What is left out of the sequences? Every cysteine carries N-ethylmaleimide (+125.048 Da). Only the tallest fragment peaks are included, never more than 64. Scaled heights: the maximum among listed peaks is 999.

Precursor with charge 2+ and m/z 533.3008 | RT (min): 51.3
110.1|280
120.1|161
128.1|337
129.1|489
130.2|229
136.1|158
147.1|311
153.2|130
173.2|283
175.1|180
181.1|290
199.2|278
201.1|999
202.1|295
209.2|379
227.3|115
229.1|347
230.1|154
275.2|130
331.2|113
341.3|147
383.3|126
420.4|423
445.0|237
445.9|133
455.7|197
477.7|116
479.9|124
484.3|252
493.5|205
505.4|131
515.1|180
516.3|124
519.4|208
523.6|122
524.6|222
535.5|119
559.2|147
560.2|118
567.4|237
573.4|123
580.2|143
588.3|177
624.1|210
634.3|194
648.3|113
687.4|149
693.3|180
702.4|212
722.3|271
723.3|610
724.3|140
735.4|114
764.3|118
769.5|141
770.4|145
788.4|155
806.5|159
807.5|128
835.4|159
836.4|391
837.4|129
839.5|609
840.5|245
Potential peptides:
#1 [Acetyl]-LAHEIEALK [70%]
Observed mass: 1064.587 Da
What each peak is:
y1: 147.1
y3: 331.2
y5: 573.4
y6: 702.4
y7: 839.5
y7 2+: 420.4
b2: 227.3
b6: 735.4
b7: 806.5
y1-H2O: 129.1
b2-H2O: 209.2
b5-H2O: 588.3
b7-H2O: 788.4
a1: 128.1
a2: 199.2
prec-H2O 2+: 524.6
imm H: 110.1
y7 13C: 840.5

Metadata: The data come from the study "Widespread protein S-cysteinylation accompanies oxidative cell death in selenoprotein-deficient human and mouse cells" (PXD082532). Species in the dataset: Homo sapiens and Mus musculus. In situ TCA precipitation, lysis with NEM thiol blocking, acetone re-precipitation, in-gel trypsin digestion; C18 nanoLC 130-min gradient, Orbitrap Fusion Lumos with FAIMS (-40/-55/-70 V), DDA with HCD and ion-trap MS2. Recorded for this sample: extract: in-gel tryptic digest. Enzyme: trypsin. Note that the data were acquired on Orbitrap Fusion Lumos with HCD fragmentation. Expect fragment mass errors of up to 0.5 m/z.